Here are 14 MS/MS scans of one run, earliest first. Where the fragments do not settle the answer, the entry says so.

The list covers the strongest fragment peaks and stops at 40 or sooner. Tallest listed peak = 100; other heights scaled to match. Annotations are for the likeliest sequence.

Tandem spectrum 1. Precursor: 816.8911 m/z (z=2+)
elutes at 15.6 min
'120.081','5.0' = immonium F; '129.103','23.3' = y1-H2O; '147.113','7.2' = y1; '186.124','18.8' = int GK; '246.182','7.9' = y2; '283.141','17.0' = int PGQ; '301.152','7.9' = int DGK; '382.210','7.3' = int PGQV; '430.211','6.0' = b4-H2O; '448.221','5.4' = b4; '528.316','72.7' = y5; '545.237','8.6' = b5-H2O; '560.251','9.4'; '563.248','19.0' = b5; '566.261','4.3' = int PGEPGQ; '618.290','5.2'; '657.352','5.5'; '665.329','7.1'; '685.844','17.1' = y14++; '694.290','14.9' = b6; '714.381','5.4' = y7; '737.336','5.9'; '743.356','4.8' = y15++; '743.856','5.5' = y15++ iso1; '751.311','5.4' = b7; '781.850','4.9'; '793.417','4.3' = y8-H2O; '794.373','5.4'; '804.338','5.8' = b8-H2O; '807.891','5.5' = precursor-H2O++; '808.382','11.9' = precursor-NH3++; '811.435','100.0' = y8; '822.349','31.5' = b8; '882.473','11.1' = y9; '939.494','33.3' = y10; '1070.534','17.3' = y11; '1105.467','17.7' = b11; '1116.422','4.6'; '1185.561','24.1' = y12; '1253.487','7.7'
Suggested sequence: FDGKDMGAPGEPGQVK, 0.99
Cleavages seen: 11 of 15
From protein: Cytoskeleton protein RodZ-like C-terminal domain-containing protein (DVU_1900, Q72AU0)
Species: Nitratidesulfovibrio vulgaris

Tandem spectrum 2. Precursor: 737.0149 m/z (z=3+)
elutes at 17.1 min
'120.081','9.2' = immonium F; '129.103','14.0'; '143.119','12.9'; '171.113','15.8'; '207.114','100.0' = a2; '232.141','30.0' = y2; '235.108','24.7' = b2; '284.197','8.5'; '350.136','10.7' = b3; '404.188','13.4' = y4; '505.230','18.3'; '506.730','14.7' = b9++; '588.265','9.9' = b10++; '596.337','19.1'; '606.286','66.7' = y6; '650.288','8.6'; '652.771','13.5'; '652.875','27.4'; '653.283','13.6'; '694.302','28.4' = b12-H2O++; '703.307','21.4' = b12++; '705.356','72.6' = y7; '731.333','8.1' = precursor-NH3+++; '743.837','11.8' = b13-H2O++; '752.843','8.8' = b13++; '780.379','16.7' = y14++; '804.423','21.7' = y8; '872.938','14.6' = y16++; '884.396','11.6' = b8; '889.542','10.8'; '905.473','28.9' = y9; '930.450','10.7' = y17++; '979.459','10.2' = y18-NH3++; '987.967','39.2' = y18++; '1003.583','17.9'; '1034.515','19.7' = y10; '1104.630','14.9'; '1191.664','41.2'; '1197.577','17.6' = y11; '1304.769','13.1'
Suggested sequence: SFDDGKPHQYETVVTTGDGR, 0.99
Cleavages seen: 13 of 19
From protein: histidine kinase (DVU_0258, Q72FF6)
Species: Nitratidesulfovibrio vulgaris
Apparently also in the isolation window: AVISTNGTLITKEK/2 at m/z 737.93, with b2 (171.113), b3 (284.197), y8 (889.542), y9 (1003.583), y10 (1104.630), y11 (1191.664)

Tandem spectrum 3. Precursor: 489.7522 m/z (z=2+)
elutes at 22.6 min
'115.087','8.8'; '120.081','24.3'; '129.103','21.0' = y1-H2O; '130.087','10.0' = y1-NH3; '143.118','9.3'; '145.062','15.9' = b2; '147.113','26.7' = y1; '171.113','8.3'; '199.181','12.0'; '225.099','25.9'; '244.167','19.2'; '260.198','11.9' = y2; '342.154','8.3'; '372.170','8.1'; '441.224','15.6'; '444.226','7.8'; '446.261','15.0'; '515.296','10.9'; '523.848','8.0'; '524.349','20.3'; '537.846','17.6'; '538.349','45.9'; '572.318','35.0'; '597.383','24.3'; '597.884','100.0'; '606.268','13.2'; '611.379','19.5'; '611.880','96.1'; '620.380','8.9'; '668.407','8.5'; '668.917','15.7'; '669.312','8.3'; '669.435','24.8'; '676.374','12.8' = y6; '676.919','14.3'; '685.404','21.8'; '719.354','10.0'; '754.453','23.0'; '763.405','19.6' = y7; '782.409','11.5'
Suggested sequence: SGASGMLDLK, 0.90
Cleavages seen: 5 of 9
From protein: 5-amino-6-(D-ribitylamino)uracil--L-tyrosine 4-hydroxyphenyl transferase 1 (cofH1, Q6M161)
Species: Methanococcus maripaludis

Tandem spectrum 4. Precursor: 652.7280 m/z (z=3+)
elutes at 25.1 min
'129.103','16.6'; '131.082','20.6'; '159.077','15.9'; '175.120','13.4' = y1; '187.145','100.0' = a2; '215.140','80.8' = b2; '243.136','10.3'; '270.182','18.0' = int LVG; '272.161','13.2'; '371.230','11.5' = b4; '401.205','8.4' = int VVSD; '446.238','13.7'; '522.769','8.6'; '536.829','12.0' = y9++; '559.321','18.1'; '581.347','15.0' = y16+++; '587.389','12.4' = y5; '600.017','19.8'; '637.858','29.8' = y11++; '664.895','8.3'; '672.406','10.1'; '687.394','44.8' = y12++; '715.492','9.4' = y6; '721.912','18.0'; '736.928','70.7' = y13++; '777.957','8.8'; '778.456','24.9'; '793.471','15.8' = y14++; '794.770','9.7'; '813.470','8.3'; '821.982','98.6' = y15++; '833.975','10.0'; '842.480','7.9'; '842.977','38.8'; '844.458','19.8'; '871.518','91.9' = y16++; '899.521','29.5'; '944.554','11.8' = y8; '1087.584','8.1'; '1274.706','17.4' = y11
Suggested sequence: TLVGIVVSDKNDKTIVVR, 0.99
Cleavages seen: 11 of 17
From protein: Small ribosomal subunit protein uS17 (rpsQ, Q72CH1)
Species: Nitratidesulfovibrio vulgaris

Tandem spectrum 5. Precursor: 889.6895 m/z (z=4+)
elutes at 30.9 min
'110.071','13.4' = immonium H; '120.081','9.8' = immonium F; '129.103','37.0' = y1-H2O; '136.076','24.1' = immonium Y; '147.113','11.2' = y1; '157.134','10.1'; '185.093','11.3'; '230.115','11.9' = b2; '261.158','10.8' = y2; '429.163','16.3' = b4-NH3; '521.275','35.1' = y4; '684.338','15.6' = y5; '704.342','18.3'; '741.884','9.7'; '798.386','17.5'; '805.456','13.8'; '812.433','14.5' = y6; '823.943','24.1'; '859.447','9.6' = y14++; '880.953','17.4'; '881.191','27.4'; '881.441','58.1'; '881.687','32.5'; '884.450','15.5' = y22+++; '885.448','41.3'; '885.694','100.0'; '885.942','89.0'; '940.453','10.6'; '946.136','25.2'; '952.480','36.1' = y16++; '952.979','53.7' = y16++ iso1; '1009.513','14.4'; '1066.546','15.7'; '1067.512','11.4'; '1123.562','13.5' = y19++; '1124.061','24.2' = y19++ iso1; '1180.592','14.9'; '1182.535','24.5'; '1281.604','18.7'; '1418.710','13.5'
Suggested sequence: QTTDFKPSEYLDNIGEHVVGHNYVKYPYNK, 0.90
Cleavages seen: 10 of 29
From protein: F420-non-reducing hydrogenase subunit alpha (vhuA, Q6LWL5)
Species: Methanococcus maripaludis

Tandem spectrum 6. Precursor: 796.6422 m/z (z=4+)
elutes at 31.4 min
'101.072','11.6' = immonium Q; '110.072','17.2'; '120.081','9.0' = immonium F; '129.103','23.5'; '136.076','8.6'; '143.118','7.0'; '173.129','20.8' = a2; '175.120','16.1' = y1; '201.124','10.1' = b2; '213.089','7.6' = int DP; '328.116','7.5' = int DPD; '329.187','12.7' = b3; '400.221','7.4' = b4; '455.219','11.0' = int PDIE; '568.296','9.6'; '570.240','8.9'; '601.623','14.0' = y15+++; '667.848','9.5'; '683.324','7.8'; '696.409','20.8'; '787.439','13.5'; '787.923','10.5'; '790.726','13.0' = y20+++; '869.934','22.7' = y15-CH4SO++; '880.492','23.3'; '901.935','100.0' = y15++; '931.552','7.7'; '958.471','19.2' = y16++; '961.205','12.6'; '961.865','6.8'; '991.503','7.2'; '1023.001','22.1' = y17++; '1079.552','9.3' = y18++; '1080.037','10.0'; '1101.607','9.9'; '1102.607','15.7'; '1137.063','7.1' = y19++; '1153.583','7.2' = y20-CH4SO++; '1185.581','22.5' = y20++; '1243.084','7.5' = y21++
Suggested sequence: SIQAEGIDPDIEIPFEAPREDDAKPM[Oxidation]QR, 0.90
Cleavages seen: 11 of 27
From protein: Carboxyl-terminal protease (DVU_2336, Q729L4)
Species: Nitratidesulfovibrio vulgaris

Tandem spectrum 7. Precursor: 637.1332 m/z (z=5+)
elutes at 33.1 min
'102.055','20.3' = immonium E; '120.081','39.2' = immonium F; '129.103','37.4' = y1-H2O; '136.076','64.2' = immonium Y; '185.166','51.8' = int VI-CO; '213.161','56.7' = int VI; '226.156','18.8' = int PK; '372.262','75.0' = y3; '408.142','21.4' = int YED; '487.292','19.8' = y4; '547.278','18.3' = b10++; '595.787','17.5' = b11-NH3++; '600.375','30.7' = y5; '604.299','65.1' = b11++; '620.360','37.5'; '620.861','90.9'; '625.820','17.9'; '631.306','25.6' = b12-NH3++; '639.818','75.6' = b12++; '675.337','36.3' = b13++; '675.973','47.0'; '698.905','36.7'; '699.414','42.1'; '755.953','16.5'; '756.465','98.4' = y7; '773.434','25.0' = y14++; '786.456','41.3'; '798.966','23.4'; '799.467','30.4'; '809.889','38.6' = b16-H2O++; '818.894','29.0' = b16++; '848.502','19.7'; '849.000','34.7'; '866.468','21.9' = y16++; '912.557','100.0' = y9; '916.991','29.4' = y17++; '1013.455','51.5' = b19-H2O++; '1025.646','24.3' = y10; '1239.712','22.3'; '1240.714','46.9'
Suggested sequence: VREGKDGFGFNAATGEYEDLIGVGVIDPKK, 0.90
Cleavages seen: 12 of 29
From protein: Chaperonin GroEL (groEL, Q72AL6)
Species: Nitratidesulfovibrio vulgaris

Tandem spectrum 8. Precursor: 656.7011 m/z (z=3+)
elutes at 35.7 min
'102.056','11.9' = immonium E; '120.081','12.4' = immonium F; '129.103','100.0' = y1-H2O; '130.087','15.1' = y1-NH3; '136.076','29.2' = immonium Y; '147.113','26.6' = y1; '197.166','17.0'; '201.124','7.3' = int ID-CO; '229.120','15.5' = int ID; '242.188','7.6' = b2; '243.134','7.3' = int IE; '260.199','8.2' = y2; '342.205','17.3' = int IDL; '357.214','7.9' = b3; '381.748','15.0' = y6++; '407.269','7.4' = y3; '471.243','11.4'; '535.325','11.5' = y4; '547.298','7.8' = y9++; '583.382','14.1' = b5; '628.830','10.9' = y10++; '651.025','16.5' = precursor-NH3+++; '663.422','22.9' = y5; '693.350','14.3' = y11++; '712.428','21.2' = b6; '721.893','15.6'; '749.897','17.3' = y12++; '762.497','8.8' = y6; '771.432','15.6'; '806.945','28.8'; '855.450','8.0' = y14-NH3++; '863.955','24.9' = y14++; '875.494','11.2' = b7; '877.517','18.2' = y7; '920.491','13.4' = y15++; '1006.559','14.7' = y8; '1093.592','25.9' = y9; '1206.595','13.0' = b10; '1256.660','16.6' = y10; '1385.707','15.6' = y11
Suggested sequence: KIDLIEYSEDVKQFIK, 0.99
Cleavages seen: 15 of 15
From protein: Probable transcription termination protein NusA (nusA, Q6LXI5)
Species: Methanococcus maripaludis

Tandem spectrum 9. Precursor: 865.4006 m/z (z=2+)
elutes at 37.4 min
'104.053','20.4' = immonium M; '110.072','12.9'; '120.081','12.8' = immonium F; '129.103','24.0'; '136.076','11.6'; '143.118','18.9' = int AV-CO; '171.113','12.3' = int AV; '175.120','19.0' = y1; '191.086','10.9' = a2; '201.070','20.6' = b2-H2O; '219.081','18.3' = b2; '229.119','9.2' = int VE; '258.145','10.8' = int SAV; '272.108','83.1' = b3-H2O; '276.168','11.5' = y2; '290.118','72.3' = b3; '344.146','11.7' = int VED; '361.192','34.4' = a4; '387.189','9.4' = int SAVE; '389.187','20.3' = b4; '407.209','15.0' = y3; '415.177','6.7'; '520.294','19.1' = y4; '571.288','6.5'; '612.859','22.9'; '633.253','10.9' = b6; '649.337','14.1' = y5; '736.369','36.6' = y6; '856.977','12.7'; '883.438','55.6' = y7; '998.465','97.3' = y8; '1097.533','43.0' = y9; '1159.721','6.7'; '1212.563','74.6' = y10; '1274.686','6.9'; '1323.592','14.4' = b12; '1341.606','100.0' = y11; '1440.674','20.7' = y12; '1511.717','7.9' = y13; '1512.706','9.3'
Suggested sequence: MSAVEDVDFSELMTR, 0.99
Cleavages seen: 13 of 14
From protein: Flagellar hook-associated protein FlgL, putative (DVU_0520, Q72EP9)
Species: Nitratidesulfovibrio vulgaris

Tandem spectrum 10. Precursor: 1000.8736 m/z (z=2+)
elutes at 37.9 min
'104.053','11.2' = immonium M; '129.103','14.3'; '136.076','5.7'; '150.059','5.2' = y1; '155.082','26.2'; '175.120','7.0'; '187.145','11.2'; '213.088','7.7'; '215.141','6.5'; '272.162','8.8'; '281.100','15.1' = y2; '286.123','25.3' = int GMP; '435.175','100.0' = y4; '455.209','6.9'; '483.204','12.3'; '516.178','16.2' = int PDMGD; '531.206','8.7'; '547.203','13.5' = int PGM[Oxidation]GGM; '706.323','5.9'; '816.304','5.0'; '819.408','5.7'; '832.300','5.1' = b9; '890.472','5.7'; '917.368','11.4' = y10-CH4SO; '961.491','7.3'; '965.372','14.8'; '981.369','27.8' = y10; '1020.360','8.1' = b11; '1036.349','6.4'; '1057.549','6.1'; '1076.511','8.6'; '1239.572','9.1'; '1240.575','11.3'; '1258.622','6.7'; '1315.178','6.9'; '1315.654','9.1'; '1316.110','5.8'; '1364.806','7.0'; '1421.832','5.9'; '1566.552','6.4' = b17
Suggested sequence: GAPDMGDMGGMPGM[Oxidation]GGMPGMM, 0.40; else GAPDMGDMGGMPGMGGM[Oxidation]PGMM, 0.35; else GAPDMGDMGGM[Oxidation]PGMGGMPGMM, 0.15

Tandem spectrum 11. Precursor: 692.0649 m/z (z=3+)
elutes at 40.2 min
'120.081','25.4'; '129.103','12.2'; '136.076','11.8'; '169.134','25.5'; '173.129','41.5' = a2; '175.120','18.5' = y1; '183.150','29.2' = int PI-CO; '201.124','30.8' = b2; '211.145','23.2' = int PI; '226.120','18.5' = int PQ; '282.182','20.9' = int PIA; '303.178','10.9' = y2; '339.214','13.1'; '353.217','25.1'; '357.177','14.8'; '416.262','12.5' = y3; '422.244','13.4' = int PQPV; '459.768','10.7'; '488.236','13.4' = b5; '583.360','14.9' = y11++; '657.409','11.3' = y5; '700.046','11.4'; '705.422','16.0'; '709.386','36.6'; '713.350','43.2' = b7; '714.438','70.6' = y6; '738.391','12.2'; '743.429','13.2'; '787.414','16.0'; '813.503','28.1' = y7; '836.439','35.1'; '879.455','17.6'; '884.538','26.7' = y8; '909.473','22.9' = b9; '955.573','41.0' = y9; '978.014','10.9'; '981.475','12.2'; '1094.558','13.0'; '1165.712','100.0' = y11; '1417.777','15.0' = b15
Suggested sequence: TVAESPQPVPIAAVGQLLQR, 0.99
Cleavages seen: 12 of 19
From protein: Conserved domain protein (DVU_1985, Q72AK7)
Species: Nitratidesulfovibrio vulgaris

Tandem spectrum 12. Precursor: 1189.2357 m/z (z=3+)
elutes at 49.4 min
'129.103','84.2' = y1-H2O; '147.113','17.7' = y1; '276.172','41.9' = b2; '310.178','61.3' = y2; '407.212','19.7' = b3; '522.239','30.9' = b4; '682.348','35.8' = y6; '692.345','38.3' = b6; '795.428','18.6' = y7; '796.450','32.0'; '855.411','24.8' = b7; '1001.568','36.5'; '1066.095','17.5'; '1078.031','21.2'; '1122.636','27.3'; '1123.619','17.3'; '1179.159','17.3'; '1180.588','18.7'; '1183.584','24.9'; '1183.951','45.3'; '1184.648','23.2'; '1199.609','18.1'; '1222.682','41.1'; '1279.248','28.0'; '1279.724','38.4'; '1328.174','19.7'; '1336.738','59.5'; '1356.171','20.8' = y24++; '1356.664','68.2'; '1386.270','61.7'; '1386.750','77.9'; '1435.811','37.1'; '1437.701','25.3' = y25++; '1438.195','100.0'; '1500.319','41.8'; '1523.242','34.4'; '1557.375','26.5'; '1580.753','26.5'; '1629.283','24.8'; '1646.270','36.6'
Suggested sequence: FKMDGIYGSVQADSEEWERSGWLVIGSLDYK, 0.90
Cleavages seen: 9 of 30
From protein: Porin (DVU_0799, Q72DY0)
Species: Nitratidesulfovibrio vulgaris

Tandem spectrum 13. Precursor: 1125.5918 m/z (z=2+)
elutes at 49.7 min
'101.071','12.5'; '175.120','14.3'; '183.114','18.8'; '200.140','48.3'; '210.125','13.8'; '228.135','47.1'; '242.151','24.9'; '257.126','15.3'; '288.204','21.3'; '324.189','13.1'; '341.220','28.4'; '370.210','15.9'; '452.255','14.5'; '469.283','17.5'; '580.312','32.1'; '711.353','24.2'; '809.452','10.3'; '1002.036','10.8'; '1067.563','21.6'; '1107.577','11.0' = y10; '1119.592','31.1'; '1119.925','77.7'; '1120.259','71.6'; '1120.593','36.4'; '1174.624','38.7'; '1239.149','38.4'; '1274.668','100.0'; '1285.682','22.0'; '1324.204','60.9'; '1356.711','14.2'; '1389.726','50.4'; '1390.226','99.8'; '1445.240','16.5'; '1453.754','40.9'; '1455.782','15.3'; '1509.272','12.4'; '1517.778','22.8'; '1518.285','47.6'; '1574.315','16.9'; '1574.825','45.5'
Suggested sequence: DADSWLLTLKAEDFALNSLK, 0.60; else AEVVVENGKVVDARLSGGMYR as its M+1 isotope, 0.05

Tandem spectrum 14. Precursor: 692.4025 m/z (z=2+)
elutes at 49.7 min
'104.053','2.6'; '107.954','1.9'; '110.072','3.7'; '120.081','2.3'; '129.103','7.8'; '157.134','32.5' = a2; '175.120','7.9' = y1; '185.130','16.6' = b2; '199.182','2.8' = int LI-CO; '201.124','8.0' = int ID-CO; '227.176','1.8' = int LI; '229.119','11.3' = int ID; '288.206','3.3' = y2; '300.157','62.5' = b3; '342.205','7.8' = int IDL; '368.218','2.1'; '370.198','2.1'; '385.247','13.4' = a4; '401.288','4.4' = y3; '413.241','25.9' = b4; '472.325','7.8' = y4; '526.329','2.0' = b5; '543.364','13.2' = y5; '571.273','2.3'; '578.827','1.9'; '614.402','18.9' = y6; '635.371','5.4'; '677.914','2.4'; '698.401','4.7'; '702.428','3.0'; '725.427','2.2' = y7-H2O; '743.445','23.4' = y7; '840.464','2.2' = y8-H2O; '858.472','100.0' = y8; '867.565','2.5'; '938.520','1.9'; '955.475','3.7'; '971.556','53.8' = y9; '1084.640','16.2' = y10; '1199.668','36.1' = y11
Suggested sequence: AIDLIDEAAALIR, 0.99
Cleavages seen: 11 of 12
From protein: Chaperone protein ClpB (clpB, Q72AW6)
Species: Nitratidesulfovibrio vulgaris

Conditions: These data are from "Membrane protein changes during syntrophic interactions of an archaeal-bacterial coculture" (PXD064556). The study covers Nitratidesulfovibrio vulgaris str. Hildenborough and Methanococcus maripaludis S2. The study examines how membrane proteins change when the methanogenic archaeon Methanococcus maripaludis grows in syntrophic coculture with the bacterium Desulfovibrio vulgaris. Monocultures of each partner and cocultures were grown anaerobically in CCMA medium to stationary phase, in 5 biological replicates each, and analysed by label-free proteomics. Conditions of this sample: material: whole cells; medium: CCMA medium, anaerobic, 37 °C; time: stationary phase. The enzyme used for digestion was trypsin. Recorded with HCD fragmentation (instrument: Orbitrap Exploris 480).